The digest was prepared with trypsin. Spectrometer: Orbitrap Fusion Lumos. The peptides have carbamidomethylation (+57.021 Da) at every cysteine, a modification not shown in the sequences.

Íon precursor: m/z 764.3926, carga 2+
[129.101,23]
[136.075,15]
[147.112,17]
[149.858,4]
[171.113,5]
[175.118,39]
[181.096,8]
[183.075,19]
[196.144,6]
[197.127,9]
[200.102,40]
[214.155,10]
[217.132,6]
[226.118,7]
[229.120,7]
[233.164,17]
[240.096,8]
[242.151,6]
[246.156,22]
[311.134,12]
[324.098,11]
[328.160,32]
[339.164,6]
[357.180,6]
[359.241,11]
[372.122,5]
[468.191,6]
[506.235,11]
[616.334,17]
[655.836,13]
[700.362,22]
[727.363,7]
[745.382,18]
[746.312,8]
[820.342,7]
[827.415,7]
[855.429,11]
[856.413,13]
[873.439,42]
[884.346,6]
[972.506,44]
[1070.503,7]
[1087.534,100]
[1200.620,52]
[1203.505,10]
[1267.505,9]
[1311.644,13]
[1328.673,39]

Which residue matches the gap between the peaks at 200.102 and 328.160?
The observed gap, 128.058, agrees with the residue mass of glutamine (Q), 128.059.

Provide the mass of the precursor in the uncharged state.
A neutral mass of 1526.771 Da follows from (m/z − 1.00728) × 2.

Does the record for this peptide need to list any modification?
Yes, record deamidation on N5.

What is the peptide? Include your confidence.
AQQIN[Deamidated]VQEQEIAR
Reliability: 99%

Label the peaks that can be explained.
y1 (175.118); b2-NH3 (183.075); b2 (200.102); y2 (246.156); b3-NH3 (311.134); b3 (328.160); y3 (359.241); y5 (616.334); y11-H2O²⁺ (655.836); y6 (745.382); y7-H2O (855.429); y7-NH3 (856.413); y7 (873.439); y8 (972.506); y9-NH3 (1070.503); y9 (1087.534); y10 (1200.620); y11-NH3 (1311.644); y11 (1328.673)

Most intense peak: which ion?
The ion y9 gives the peak at m/z 1087.534; it corresponds to the last 9 residues (NVQEQEIAR), charge 1+.

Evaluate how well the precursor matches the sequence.
The theoretical value, m/z 764.3917, yields a relative error of +1.2 ppm.

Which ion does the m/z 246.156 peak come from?
m/z 246.156 is assigned as y2, that is, the last 2 residues (AR), charge 1+.